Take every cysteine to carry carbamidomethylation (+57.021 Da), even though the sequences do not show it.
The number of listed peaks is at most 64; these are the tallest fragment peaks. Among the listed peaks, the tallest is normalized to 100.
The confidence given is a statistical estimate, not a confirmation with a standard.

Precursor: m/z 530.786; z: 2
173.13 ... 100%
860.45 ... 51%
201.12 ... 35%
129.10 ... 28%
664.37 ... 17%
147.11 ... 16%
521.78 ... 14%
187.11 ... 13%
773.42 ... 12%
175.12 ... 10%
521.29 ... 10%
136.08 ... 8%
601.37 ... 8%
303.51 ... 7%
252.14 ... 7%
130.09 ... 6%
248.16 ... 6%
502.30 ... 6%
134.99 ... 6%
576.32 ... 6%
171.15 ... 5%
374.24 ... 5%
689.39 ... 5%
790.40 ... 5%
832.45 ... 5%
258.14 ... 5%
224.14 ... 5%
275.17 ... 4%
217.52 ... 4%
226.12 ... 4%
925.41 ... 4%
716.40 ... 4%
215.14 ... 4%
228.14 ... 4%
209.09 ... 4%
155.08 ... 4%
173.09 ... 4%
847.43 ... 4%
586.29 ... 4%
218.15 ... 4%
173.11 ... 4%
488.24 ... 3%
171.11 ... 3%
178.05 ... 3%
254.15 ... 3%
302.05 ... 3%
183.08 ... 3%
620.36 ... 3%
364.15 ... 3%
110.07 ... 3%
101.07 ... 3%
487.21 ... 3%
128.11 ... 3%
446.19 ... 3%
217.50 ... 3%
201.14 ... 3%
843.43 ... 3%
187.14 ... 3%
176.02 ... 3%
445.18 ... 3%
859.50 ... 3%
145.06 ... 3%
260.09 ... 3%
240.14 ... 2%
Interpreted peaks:
y1: 147.11
y2: 275.17
y3: 374.24
y4: 502.30
y5: 601.37
y7: 773.42
y8: 860.45
b2: 201.12
y1-H2O: 129.10
y1-NH3: 130.09
y2-NH3: 258.14
a2: 173.13
precursor-H2O++: 521.78
int. SG: 145.06
int. VQ: 228.14
int. SGD: 260.09
immonium Q: 101.07
Peptide candidates:
#1 SLSGDVQVQK [confident]
Chemical formula: C44H77N13O17
Calculated mass: 1059.5560 Da
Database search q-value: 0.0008
From protein: Cadherin-like beta sandwich domain-containing protein (KB449_13280, A0ABT6TJB7)
Order taken from the database: S1-L2, G4-D5

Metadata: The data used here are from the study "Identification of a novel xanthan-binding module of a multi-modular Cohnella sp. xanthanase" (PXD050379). The sample was prepared from Cohnella sp. Recorded for this sample: strain: 56 VKM B-36720; genome: JAZDQE000000000; material: culture supernatant (secretome); extract: in-gel tryptic digest. Cleaved with trypsin. Recorded with HCD fragmentation (instrument: Q Exactive HF).